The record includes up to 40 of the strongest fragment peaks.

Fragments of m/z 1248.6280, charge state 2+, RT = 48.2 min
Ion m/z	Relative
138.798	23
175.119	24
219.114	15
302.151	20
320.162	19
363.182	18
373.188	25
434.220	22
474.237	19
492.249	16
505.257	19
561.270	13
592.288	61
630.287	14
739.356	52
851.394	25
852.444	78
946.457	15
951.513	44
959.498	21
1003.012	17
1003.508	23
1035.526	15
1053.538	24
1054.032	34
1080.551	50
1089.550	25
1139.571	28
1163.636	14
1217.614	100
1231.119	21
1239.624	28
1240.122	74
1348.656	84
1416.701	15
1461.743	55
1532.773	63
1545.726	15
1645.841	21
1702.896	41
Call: AFTATSSQGLALMHEVLFSAAGMR
Conf.: very high
Other candidates: n/a
PTMs: none | Formula: C109H174N30O33S2 | Calculated mass: 2495.2301 Da | Precursor error: +4.5 ppm | Bond coverage: 20 of 23 | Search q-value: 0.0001 | Protein: Pyruvate synthase subunit PorA (porA, Q6LX47) | Protein positions: 76-99 | Protein's organism: Methanococcus maripaludis | Neutral mass: 2495.241 Da | Stretches of unproven order: A1-F2, S7-Q8, G22-M23
Annotation: 1217.614 y11+; 1348.656 y12+; 852.444 y8+; 1240.122 p-NH3++; 1532.773 y14+; 592.288 y6+; 1461.743 y13+; 739.356 y7+; 1080.551 y10+; 951.513 y9+; 1702.896 y16+; 1054.032 y20++ iso1; 1239.624 p-H2O++; 1139.571 y22++; 851.394 b9+; 373.188 b4-H2O+; 175.119 y1+; 1053.538 y20++; 1003.508 y19++ iso1; 434.220 y4+; 959.498 y18++; 1645.841 y15+; 302.151 b3-H2O+; 474.237 b5-H2O+; 505.257 y5+; 320.162 b3+; 363.182 y3+; 1003.012 y19++; 492.249 b5+; 946.457 b10-H2O+; 1035.526 b11+; 219.114 b2+; 1545.726 b15+; 1416.701 b14+; 561.270 b6-H2O+

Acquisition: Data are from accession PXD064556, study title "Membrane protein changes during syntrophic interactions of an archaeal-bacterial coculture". The study's record names Nitratidesulfovibrio vulgaris str. Hildenborough and Methanococcus maripaludis S2. The sample: treatment: monoculture; material: whole cells; medium: CCMA medium, anaerobic, 37 °C; time: stationary phase. Proteolytic enzyme: trypsin. Run on Orbitrap Exploris 480, fragmented with HCD.